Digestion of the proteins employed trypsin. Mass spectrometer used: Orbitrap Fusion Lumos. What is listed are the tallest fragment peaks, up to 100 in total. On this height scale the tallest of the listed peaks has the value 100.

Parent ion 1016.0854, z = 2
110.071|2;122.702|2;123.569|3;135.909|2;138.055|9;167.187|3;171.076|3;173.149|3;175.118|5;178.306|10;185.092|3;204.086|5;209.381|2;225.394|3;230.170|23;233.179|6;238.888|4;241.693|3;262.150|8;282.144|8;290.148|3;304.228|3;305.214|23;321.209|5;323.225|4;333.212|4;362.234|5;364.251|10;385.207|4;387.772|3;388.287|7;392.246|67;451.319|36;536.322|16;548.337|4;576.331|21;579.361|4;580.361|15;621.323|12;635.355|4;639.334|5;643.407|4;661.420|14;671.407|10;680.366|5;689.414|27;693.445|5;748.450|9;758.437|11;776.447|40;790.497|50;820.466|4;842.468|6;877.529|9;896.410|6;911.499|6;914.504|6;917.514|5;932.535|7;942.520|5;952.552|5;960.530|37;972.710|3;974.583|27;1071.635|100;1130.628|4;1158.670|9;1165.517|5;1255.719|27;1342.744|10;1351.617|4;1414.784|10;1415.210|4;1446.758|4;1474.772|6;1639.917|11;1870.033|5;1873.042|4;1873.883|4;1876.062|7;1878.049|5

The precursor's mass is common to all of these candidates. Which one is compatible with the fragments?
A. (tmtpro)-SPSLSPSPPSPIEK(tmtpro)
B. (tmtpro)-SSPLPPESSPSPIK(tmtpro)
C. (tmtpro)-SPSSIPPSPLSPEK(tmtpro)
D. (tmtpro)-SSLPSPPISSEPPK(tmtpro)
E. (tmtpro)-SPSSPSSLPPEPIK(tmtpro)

A, namely (tmtpro)-SPSLSPSPPSPIEK(tmtpro).

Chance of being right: 0.99
Explained peaks: 1071.635 y7, 392.246 b1, 790.497 y4, 776.447 b5, 960.530 b7, 451.319 y1, 689.414 b4, 974.583 y6, 1255.719 y9, 305.214 tag ion, 576.331 b3, 536.322 y7(2+), 580.361 y2, 661.420 a4, 621.323 int(PPSPIE), 758.437 b5-H2O, 1639.917 y13, 1342.744 y10, 671.407 b4-H2O, 364.251 a1, 1158.670 y8, 748.450 a5, 877.529 y5, 282.144 int(PSP), 932.535 a7, 942.520 b7-H2O, 693.445 y3, 820.466 y13(2+), 385.207 int(PSLS), 548.337 a3, 185.092 int(PS)